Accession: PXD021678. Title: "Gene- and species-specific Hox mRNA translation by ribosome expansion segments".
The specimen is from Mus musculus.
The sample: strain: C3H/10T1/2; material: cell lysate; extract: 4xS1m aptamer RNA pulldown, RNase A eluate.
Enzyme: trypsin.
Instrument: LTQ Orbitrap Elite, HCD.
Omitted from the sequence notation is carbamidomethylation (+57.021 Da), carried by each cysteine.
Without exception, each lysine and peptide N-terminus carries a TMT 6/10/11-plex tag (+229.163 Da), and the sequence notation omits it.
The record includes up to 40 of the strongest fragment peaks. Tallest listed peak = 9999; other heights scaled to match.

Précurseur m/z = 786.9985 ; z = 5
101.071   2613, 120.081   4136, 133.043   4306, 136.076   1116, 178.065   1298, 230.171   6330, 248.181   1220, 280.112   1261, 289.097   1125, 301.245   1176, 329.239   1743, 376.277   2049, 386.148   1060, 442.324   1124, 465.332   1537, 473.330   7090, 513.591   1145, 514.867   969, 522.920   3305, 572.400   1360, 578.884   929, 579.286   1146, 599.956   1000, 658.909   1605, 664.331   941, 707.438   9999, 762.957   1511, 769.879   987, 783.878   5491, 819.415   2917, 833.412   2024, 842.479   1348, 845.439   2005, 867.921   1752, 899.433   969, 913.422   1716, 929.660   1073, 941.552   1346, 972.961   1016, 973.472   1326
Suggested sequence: VLCQDGHRCPNVCFQECQPCQVKVPK, 99%
Chemical formula: C158[13C]12H275N46[15N]3O47S5
Bonds covered: 13 of 25
Protein match: NFX1-type zinc finger-containing protein 1 (Znfx1, Q8R151)
Residues: 1318-1343
Taxon: Mus musculus
Measured neutral mass: 3929.956 Da
Identified fragments: 707.438 y(8)²⁺, 473.330 y(2), 230.171 intact tag, 783.878 b(11)²⁺, 133.043 immonium C(cam), 120.081 immonium F, 522.920 b(11)³⁺, 101.071 immonium Q, 376.277 y(1), 833.412 b(12)²⁺, 845.439 b(5), 329.239 b(1), 913.422 b(13)²⁺, 658.909 y(7)²⁺, 465.332 y(4)²⁺, 762.957 y(9)-NH3²⁺, 572.400 y(3), 842.479 PCQVK internal, 941.552 PCQVKV internal, 301.245 a(1), 289.097 CQ internal, 442.324 b(2), 929.660 y(4), 386.148 CQP internal, 514.867 y(5)²⁺